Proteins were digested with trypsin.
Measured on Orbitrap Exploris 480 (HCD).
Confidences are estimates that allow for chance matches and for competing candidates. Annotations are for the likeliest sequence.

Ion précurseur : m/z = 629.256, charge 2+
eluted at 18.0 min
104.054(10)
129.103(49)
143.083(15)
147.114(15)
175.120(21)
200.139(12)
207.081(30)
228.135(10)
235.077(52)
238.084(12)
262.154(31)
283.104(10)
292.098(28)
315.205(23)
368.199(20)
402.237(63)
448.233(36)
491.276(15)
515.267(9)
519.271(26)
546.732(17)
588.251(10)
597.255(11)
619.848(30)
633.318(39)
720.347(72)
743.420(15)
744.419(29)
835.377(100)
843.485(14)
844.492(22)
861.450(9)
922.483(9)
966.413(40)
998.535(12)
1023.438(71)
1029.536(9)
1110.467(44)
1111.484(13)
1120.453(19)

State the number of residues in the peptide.
Number of residues: 11.

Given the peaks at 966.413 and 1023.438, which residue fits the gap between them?
Taking the difference yields 57.025, in agreement with glycine (G), residue mass 57.021.

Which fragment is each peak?
175.120 [y1 +R]; 262.154 [y2 +S]; 448.233 [y3 +W]; 519.271 [y4 +A]; 633.318 [y5 +N]; 720.347 [y6 +S]; 835.377 [y7 +D]; 966.413 [y8 +M]; 1023.438 [y9 +G]; 1110.467 [y10 +S]; 235.077 [b2 +M(+15.99)S]; 292.098 [b3 +G]; 546.732 [y10-H2O++]; 207.081 [a2]; 597.255 [p-CH4SO++]; 104.054 [imm M]

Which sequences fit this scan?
{"M(+15.99)SGMDSNAWSR": "very high"}

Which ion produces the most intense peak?
It is y7 at m/z 835.377: the last 7 residues (DSNAWSR), charge 1+.

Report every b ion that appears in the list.
b2 and b3.

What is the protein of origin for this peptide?
DegT/DnrJ/EryC1/StrS family aminotransferase (C3Y92_20070, A0A4P6HR03, Solidesulfovibrio carbinolicus), residues 222 to 232.